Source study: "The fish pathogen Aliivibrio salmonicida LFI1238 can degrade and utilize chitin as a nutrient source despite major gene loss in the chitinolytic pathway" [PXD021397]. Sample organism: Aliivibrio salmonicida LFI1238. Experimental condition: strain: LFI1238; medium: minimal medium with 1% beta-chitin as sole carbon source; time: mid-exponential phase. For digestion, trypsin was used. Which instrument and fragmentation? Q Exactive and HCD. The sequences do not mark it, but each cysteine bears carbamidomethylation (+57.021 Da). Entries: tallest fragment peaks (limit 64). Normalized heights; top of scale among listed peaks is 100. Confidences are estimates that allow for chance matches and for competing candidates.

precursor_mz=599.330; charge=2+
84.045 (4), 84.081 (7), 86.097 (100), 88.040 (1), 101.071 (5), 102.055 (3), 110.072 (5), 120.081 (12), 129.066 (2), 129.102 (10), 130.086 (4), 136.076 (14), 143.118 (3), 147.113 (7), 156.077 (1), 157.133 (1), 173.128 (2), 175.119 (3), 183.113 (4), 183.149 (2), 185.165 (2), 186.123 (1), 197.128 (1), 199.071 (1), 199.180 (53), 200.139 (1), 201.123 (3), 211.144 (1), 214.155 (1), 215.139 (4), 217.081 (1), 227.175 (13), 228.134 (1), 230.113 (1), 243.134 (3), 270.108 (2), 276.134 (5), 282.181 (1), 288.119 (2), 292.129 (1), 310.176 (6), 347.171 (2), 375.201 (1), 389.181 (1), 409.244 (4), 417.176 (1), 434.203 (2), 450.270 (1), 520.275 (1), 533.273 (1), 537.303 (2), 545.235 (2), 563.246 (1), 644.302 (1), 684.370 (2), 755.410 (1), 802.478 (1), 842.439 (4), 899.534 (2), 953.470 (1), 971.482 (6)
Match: IIESAFQVYK (confidence 99%)
Chemical formula: C57H88N12O16; Theoretical neutral mass: 1196.6441 Da; Share of listed intensity explained: 85%; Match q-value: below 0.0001; Taxon: Aliivibrio salmonicida; Precursor neutral mass: 1196.645 Da
Interpreted peaks:
  84.05 Imm-E-H2O
  84.08 Imm-K-NH3
  86.10 Imm-L/I
  101.07 Imm-Q
  102.06 Imm-E
  120.08 Imm-F
  129.10 y(1)-H2O
  130.09 y(1)-NH3
  136.08 Imm-Y
  147.11 y(1)
  199.07 int(ES-H2O)
  199.18 a(2)
  200.14 int(QV-CO)
  215.14 int(IE-CO)
  217.08 int(ES)
  227.18 b(2)
  228.13 int(QV)
  243.13 int(IE)
  270.11 int(ESA-H2O)
  276.13 int(FQ)
  288.12 int(ESA)
  310.18 y(2)
  347.17 int(AFQ)
  375.20 int(FQV)
  409.24 y(3)
  434.20 int(SAFQ)
  520.28 y(4)-NH3
  537.30 y(4)
  684.37 y(5)
  755.41 y(6)
  842.44 y(7)
  953.47 y(8)-H2O
  971.48 y(8)